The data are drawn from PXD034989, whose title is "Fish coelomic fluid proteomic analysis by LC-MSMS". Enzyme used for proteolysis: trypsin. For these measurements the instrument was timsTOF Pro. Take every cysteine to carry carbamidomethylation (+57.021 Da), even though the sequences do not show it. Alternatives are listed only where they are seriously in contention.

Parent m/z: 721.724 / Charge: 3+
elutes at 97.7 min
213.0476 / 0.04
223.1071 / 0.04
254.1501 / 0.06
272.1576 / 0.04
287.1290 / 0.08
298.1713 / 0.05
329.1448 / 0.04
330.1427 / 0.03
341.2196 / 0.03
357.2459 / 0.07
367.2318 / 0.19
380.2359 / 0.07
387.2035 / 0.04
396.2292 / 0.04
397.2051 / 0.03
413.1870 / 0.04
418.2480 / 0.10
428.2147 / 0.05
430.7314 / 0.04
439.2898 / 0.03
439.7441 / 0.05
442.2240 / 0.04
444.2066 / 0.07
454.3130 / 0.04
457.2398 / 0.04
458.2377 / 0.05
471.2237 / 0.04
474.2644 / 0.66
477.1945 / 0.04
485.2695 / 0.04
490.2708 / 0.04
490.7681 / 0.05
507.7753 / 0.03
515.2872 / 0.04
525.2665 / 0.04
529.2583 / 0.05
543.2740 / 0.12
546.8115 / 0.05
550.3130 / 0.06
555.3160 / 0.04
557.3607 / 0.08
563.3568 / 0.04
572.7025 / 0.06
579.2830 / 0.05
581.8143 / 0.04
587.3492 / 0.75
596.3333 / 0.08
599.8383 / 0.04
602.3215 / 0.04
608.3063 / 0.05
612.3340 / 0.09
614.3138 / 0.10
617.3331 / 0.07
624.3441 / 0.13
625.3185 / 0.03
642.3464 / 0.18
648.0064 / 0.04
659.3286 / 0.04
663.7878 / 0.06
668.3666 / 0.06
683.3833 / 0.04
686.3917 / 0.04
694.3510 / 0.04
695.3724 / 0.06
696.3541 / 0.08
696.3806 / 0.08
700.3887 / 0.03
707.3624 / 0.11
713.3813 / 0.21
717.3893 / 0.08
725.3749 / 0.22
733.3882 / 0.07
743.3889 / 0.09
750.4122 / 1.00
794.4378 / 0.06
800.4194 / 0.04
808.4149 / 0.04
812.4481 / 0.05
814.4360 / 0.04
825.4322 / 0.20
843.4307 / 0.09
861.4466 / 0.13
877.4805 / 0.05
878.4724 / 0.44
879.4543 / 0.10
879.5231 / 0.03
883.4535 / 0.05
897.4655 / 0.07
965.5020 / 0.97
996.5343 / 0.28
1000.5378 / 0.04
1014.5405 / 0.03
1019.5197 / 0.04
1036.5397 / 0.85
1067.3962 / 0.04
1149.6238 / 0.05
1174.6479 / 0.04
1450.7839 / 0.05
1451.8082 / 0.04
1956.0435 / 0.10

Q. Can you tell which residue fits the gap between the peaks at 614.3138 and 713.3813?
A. The gap is 99.0675, which matches valine (V), residue mass 99.0684.

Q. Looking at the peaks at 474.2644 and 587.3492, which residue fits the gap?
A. Subtraction gives 113.0848, which matches the residue mass of leucine or isoleucine (L/I) (113.0841).

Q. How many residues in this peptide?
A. Residues: 20.

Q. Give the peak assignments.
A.
750.4122	y6
965.5020	y8
1036.5397	y9
587.3492	y5
474.2644	y4
878.4724	y7
996.5343	b10-18
713.3813	b7
367.2318	b4-18
861.4466	y7-17
614.3138	b6
696.3541	b7-17
717.3893	y13-17^2
444.2066	internal TIND
733.3882	y6-17
254.1501	b3-18
695.3724	b7-18
794.4378	b8-18
428.2147	internal NDVV
1149.6238	y10
812.4481	b8
1450.7839	y13
1019.5197	y9-17
329.1448	internal NDV
430.7314	y7-18^2
457.2398	y4-17
272.1576	b3
1014.5405	b10

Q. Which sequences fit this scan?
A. AVTINDVVTTLASQYIGLER, 99%

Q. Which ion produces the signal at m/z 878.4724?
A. It is y7 at m/z 878.4724: the last 7 residues (QYIGLER), charge 1+.

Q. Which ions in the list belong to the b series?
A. b3, b6, b7, b8 and b10.

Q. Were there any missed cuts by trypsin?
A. The peptide contains none.